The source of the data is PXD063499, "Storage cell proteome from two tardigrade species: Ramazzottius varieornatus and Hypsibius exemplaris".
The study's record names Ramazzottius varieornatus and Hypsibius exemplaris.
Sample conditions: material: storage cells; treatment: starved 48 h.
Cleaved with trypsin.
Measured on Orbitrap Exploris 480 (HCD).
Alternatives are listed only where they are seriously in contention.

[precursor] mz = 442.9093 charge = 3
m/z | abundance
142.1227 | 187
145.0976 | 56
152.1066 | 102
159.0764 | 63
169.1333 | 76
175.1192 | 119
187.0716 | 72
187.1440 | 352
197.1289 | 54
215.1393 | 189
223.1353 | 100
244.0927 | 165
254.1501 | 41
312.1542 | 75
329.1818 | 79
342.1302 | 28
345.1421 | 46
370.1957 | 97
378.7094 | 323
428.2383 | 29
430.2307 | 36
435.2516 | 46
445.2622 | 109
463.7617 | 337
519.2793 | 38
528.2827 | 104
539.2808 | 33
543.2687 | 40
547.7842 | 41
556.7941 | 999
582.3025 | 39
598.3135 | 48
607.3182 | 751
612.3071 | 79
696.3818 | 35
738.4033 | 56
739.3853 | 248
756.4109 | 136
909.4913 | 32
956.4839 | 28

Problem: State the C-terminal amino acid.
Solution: Arginine, written R.

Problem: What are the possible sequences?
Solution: LTGEGLPVDNRR (confident)

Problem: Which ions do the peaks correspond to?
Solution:
159.0764: int. TG
175.1192: y1
187.0716: int. GE
187.1440: a2
197.1289: b2-H2O
215.1393: b2
223.1353: y3 2+
244.0927: int. GEG
254.1501: b3-H2O
312.1542: int. PVD
345.1421: int. TGEG
370.1957: y6-NH3 2+
378.7094: y6 2+
428.2383: y3-NH3
435.2516: y7 2+
445.2622: y3
463.7617: y8 2+
519.2793: y9-H2O 2+
528.2827: y9 2+
543.2687: y4-NH3
547.7842: y10-H2O 2+
556.7941: y10 2+
582.3025: int. PVDNR
598.3135: y11-H2O 2+
607.3182: y11 2+
738.4033: y6-H2O
739.3853: y6-NH3
756.4109: y6
909.4913: y8-NH3

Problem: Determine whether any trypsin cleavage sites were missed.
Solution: 1 altogether: after R11.

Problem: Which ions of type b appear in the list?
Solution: b2.

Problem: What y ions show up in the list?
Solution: y1, y3, y6, y7, y8, y9, y10 and y11.